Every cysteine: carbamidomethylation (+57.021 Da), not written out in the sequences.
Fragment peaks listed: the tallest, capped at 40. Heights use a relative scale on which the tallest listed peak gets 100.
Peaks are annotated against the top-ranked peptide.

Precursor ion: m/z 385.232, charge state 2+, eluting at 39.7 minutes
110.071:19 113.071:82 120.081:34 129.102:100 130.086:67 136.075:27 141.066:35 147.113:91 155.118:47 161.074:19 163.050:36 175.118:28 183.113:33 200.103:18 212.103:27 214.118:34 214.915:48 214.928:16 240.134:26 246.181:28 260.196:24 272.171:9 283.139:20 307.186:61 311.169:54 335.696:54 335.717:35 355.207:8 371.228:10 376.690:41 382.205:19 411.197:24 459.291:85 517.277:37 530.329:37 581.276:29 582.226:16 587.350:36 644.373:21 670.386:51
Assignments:
y1 +K: 147.113
y2 +I: 260.196
y4 +AQ: 459.291
y5 +A: 530.329
y6 +G: 587.350
y7 +G: 644.373
b2 +(+26)-VG: 183.113
b3 +G: 240.134
b4 +A: 311.169
b5 +A: 382.205
y1-H2O: 129.102
y1-NH3: 130.086
y3-NH3: 371.228
a2: 155.118
GAA internal: 200.103
Candidates: {"(+26)-VGGAAQIK": "85%"}
Modified residues: an acetaldehyde adduct on the N-terminus
Monoisotopic mass: 768.4494 Da
Cleavages seen: 7 of 7
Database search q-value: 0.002
Source protein: ATP synthase subunit alpha (atpA, B9L7Y5)
Order not fixed by the main ion series: none

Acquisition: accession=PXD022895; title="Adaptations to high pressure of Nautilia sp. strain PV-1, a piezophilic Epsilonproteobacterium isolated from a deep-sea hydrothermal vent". The sample comes from Nautilia sp. PV-1. Sample conditions: strain: PV-1; material: cells; genome: NZ_CP026530. The proteins had been digested by trypsin. Acquisition instrument: Q Exactive HF.